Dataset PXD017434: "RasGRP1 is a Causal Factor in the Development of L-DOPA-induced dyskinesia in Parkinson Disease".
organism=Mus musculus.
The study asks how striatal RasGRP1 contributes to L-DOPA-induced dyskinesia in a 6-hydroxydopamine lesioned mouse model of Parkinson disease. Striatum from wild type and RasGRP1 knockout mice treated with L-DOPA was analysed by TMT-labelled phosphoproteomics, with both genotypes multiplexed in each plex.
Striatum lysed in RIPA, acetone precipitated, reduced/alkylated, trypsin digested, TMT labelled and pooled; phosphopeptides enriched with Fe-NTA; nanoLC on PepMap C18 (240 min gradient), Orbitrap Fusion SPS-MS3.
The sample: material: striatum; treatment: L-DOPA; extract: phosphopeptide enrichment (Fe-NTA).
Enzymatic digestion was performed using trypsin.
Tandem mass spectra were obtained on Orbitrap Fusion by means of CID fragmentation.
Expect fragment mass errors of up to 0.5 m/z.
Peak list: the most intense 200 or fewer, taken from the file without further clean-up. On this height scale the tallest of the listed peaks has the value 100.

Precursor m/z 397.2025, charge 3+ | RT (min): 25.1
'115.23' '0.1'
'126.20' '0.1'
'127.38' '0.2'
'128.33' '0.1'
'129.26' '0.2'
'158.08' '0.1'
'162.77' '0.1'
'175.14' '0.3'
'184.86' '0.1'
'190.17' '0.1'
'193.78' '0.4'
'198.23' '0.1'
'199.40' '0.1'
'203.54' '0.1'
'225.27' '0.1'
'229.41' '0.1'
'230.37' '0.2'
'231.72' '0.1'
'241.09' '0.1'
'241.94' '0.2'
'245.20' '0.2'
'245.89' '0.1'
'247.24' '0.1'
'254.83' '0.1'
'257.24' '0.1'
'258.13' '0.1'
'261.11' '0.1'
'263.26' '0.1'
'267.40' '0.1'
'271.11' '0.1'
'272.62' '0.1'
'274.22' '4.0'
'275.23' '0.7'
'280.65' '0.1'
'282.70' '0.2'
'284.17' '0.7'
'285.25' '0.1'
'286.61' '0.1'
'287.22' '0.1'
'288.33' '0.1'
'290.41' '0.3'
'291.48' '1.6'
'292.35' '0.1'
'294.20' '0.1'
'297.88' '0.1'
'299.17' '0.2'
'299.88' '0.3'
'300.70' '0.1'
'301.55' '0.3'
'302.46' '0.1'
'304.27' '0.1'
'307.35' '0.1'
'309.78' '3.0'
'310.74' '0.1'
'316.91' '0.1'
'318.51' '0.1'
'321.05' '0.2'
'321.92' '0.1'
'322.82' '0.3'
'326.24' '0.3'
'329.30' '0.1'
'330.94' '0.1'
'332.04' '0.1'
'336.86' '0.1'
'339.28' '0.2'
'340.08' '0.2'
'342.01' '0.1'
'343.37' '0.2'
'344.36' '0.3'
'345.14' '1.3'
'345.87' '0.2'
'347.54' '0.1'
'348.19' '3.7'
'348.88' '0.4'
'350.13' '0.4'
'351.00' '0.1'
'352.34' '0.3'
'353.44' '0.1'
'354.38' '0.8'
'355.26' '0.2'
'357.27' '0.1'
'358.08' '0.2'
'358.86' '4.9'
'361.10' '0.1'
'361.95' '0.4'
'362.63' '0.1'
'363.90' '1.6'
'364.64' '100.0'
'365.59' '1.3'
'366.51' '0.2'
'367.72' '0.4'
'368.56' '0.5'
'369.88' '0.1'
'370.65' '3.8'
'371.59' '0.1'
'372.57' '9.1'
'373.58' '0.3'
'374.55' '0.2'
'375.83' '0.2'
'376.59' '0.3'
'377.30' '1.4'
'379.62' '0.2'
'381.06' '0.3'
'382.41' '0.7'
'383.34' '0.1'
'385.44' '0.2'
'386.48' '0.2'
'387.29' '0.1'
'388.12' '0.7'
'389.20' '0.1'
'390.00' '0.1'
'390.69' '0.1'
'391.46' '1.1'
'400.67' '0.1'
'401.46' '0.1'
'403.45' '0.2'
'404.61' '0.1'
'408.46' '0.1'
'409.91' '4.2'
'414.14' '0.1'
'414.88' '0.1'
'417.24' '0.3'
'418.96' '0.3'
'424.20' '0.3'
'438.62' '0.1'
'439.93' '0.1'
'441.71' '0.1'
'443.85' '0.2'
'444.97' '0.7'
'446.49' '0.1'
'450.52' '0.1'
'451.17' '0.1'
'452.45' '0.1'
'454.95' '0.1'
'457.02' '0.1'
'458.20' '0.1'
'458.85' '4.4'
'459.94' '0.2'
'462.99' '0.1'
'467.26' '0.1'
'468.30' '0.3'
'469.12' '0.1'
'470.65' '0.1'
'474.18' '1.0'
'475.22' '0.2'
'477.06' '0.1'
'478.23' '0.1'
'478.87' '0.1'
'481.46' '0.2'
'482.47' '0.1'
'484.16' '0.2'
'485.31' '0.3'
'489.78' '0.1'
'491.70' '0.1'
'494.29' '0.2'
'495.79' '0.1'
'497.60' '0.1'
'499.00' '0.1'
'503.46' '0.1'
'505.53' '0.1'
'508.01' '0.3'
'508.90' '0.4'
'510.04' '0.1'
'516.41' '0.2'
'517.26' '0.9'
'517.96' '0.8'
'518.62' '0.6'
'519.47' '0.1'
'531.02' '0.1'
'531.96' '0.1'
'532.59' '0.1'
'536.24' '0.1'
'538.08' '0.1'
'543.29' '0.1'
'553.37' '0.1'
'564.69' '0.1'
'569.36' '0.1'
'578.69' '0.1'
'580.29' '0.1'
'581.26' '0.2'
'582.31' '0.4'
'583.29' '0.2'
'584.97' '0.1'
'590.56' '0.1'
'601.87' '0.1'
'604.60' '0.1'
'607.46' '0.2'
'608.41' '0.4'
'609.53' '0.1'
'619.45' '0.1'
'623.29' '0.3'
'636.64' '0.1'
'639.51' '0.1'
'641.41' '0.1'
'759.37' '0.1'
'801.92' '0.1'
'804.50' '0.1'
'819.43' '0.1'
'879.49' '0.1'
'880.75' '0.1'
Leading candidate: [+229.1629]-RYS[+79.9663]AEVR (fairly confident, 95%)
Modifications: a TMT 6/10/11-plex tag on the N-terminus and phosphorylation on S3
Calculated mass: 1188.5855 Da
Precursor mass error: +0.1 ppm
Cleavages seen: 2 of 6
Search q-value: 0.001
Source protein: Capping protein inhibiting regulator of actin like (Cracdl, E9Q3M9)
Order not fixed by the main ion series: R1-S3, A4-E5, V6-R7
Annotation: 274.22 y(2), 358.86 b(3)^2, 458.85 b(5)^2, 309.78 b(3)-H3PO4^2, 409.91 b(5)-H3PO4^2, 364.64 p-H3PO4^3